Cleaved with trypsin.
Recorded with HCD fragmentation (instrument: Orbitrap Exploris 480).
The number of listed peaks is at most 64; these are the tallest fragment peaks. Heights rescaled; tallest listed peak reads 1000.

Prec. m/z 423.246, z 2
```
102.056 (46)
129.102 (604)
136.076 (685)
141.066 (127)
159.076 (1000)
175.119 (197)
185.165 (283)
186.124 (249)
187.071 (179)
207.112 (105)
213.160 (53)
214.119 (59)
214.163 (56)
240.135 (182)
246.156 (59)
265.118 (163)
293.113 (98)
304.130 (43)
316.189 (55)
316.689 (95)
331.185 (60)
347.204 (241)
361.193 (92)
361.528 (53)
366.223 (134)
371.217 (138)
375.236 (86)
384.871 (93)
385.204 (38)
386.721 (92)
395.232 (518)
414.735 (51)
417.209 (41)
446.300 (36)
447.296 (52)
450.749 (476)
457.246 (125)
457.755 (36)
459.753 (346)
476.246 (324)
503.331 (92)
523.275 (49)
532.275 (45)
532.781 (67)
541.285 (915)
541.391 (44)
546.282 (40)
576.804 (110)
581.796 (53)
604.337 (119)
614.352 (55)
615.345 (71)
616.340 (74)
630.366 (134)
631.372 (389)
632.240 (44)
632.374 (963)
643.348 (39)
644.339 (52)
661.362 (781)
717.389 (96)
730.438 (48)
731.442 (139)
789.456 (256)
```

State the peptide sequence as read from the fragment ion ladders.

With a charge of 2+, the precursor at m/z 423.246 amounts to 844.477 Da as a neutral molecule.

y ladder, starting at 19.018 for water plus a proton, read from the C-terminus:
y1 175.119: +156.101 = R
y3 375.236: +200.117 = a gap (could be L/I + S, or T + V, in either order)
y4 503.331: +128.095 = K
y5 632.374: +129.043 = E
y6 731.442: +99.068 = V
From the last y ion up to MH+: 114.04 = N

Putting the steps together: NVEK<200.117>R. This is not a full sequence.

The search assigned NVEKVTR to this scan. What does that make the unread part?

VT accounts for the 200.117 gap (calc. 200.116).
Whole peptide: calculated 844.477 Da, measured 844.477.

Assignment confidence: probable, 95%
Ion assignments:
y1 175.12
y3 375.24
y4 503.33
y5 632.37
y5 2+ 316.69
y6 731.44
y6 2+ 366.22
b2 214.12
y5-NH3 615.35
a2 186.12
precursor-NH3 2+ 414.74
Imm-E 102.06
Probable second peptide in the scan: QAARDAYEKGKETAR (4+, m/z 424.22): y2 246.16, y3 347.20, y4 476.25, y6 661.36, y7 789.46